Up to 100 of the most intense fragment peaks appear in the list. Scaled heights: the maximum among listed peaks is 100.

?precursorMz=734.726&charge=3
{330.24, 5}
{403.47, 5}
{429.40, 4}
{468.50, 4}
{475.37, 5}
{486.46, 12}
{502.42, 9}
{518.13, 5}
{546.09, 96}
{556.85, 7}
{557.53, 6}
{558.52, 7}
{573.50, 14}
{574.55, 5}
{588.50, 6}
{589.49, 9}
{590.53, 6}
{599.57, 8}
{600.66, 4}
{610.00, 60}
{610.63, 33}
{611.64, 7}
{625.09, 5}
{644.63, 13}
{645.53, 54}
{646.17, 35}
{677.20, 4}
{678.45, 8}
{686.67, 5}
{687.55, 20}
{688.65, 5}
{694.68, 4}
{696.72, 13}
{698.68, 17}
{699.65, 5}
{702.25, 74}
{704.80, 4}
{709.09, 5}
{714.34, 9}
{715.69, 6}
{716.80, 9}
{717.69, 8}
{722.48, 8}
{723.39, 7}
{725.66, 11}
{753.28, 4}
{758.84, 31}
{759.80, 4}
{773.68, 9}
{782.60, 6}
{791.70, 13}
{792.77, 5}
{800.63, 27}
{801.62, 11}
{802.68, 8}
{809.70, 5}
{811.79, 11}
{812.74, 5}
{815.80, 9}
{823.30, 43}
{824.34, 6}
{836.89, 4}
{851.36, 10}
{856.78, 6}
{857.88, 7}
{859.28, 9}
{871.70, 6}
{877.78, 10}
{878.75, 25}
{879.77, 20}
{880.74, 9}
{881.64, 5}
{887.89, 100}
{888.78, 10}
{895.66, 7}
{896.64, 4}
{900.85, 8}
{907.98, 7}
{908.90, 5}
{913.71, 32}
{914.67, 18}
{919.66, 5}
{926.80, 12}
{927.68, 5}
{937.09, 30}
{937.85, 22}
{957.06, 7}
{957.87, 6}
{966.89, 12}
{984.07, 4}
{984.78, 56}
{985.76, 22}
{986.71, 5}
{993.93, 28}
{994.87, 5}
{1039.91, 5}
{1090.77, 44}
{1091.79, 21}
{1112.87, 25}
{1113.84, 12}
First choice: TDLVEEILAKPGYEAAVLDR
Reliability: confident
Modifications: none
Calculated monoisotopic mass: 2201.1580 Da
Explained intensity: 63%
Bond coverage: 14 of 19
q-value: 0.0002
Neutral mass: 2201.156 Da
Residues the ladder does not order: T1-D2, P11-Y13, L18-R20
Interpreted peaks: y3 (403.47), b4 (429.40), y4 (502.42), y10^2 (546.09), b5 (558.52), y5 (573.50), y5 isotope (574.55), y11^2 (610.00), y6 (644.63), y12^2 (645.53), b6 (687.55), b6 isotope (688.65), y13^2 (702.25), b13^2 (715.69), y14^2 (758.84), y7 (773.68), b7-H2O (782.60), b7 (800.63), b7 isotope (801.62), b15^2 (815.80), y15^2 (823.30), b16^2 (851.36), y16^2 (887.89), b8-H2O (895.66), b8-H2O isotope (896.64), b8 (913.71), b8 isotope (914.67), y8-NH3 (919.66), y17^2 (937.09), b9 (984.78), b9 isotope (985.76), y18^2 (993.93), y10 (1090.77), y10 isotope (1091.79), b10 (1112.87), b10 isotope (1113.84)

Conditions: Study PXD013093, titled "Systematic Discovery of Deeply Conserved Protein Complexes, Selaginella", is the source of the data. Derived from Selaginella moellendorffii. Experimental condition: run type: fraction series; material: green tissue; extract: native protein extract, size exclusion chromatography; fraction: SEC fraction 23. The protein sample was treated with trypsin for digestion. Run on Orbitrap Fusion Lumos. Low-resolution MS/MS; allow 0.5 m/z on fragment masses.